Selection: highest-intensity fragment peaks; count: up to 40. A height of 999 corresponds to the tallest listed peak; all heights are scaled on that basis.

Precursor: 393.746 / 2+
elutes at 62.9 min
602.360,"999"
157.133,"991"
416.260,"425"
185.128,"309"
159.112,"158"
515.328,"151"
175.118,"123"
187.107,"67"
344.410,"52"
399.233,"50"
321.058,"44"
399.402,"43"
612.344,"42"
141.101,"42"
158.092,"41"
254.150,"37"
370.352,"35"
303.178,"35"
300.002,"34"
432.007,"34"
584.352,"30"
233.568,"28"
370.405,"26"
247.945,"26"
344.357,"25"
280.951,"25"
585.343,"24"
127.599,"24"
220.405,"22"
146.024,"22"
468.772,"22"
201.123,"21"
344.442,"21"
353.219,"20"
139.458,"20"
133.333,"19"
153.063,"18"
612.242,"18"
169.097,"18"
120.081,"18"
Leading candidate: ALSVLGAR (0.99)
Modified residues: none
Elemental formula: C34H63N11O10
Intensity explained: 84%
Bond coverage: 5 of 7
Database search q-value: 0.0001
Protein match: Peptide chain release factor 1 (prfA, P0A7I2)
Protein positions: 270-277
Precursor neutral mass: 785.477 Da
Fragment annotation:
a2	157.133
y1-NH3	158.092
int. SV-CO	159.112
int. SV-H2O	169.097
y1	175.118
b2	185.128
int. SV	187.107
int. LS	201.123
b3-H2O	254.150
y3	303.178
b4-H2O	353.219
y4-NH3	399.233
y4	416.260
y5	515.328
y6-H2O	584.352
y6	602.360

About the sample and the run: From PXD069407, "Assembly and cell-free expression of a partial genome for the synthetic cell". Sample details: material: cell-free expression reaction (PURE system); time: 16 h at 37 °C; extract: tryptic digest. Enzyme used for proteolysis: trypsin. Tandem mass spectra were obtained on Q Exactive.